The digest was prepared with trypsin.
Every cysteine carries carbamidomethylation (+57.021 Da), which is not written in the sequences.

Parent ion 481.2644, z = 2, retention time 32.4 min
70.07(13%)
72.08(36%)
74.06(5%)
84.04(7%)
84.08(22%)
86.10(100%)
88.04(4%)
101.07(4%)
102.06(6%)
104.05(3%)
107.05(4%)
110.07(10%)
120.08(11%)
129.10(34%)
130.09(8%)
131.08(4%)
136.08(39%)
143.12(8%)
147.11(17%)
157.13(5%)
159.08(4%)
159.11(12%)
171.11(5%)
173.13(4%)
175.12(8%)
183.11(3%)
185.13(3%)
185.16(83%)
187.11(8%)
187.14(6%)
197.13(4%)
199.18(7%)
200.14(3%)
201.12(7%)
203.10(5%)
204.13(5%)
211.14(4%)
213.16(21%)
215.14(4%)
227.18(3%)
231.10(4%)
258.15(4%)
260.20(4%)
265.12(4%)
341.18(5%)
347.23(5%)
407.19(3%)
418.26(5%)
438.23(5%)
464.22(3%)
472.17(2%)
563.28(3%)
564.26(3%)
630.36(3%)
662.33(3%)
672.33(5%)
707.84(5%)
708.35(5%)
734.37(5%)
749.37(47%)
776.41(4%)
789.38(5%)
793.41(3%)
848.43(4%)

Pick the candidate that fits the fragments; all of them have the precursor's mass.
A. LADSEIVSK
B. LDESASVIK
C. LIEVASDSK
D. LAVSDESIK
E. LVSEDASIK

Candidate E, LVSEDASIK. Matches among the b and y ions: 3 for A, 3 for B, 3 for C, 5 for D and 8 for E.

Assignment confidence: 0.99
Interpreted peaks: 72.08 Imm-V, 84.04 Imm-E-H2O, 84.08 Imm-K-NH3, 86.10 Imm-L/I, 88.04 Imm-D, 102.06 Imm-E, 129.10 y(1)-H2O, 130.09 y(1)-NH3, 131.08 int AS-CO, 147.11 y(1), 159.08 int AS, 159.11 int VS-CO, 185.16 a(2), 187.11 int VS, 201.12 y(4)-NH3 2+, 213.16 b(2), 258.15 y(5)-H2O 2+, 260.20 y(2), 347.23 y(3), 418.26 y(4), 662.33 y(6), 749.37 y(7), 848.43 y(8)